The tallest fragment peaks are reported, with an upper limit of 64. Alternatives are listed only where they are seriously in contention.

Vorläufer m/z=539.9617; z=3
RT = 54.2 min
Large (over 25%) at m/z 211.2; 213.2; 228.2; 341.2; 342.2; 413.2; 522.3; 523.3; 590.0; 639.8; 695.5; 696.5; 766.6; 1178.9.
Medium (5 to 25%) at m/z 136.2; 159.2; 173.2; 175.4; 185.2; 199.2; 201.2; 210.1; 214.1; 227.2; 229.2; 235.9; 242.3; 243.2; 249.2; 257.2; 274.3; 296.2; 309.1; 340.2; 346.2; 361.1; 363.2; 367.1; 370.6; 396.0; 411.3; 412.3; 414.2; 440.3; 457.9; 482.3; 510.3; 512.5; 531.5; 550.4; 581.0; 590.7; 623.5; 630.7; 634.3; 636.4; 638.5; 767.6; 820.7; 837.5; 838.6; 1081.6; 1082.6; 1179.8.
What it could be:
#1 VQIVPDEAAGQVHVR	confident, 99%
Modifications: none; Chemical formula: C70H116N22O22; Theoretical neutral mass: 1616.8635 Da; Precursor mass error: -0.1 ppm; Bond coverage: 12 of 14; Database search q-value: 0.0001; Species: Deinococcus radiodurans; Precursor neutral mass: 1616.863 Da; Residues whose order the peaks leave open: V1-Q2, D6-E7
Peak labels: y1 175.4, b2-17 211.2, b2 228.2, y2 274.3, b3 341.2, y3 411.3, b4 440.3, y4 510.3, y11^2 590.0, y5 638.5, y12^2 639.8, y6 695.5, y7 766.6, y7+i 767.6, y8 837.5, y10 1081.6, y11 1178.9, y11+i 1179.8

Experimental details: Protein digestion was performed with trypsin. Fragmentation was done with HCD. Fragment m/z values are accurate only to about 0.5.